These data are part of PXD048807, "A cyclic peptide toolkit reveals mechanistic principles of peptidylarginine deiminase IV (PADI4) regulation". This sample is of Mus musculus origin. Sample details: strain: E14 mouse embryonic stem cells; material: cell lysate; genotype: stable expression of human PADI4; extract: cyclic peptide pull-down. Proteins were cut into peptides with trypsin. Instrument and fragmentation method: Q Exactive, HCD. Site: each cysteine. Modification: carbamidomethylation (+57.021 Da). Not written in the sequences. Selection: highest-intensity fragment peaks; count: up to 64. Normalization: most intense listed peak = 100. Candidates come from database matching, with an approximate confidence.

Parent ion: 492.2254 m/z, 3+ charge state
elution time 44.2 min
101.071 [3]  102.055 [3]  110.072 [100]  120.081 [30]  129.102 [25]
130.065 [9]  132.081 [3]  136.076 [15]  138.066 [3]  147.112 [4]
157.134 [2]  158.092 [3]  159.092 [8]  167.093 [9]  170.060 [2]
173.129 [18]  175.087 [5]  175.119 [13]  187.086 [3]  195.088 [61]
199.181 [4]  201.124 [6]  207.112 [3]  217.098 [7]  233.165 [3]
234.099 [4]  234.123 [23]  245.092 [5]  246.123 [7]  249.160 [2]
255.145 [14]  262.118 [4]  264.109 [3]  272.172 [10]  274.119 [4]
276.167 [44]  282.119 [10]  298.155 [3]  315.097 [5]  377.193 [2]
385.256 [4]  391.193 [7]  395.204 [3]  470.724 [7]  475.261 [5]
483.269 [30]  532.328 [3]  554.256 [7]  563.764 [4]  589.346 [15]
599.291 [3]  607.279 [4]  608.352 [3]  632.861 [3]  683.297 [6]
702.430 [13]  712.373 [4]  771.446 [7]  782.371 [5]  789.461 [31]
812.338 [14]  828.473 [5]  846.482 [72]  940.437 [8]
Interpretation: NFSWKEEYDTR
Conf.: 0.99
Elemental formula: C66H91N17O22; Calculated mass: 1473.6525 Da; Share of listed intensity explained: 27%; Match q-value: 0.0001; Taxon: Mus musculus; Observed mass: 1473.654 Da
Explained peaks:
102.06	E immonium
120.08	F immonium
136.08	Y immonium
158.09	y1-NH3+
159.09	W immonium
175.12	y1+
234.12	a2+
245.09	b2-NH3+
262.12	b2+
276.17	y2+
391.19	y3+
470.72	y7++
554.26	y4+
563.76	y8++
607.28	y9++
683.30	y5+
812.34	y6+
940.44	y7+
Likely also present: HGSLGFLPR, charge 2, m/z 492.27; its peaks: b2+ 195.09, y2+ 272.17, b3+ 282.12, y3+ 385.26, b4+ 395.20, y4+ 532.33, y5+ 589.35, b6+ 599.29, y6+ 702.43, b7+ 712.37, y7+ 789.46, y8+ 846.48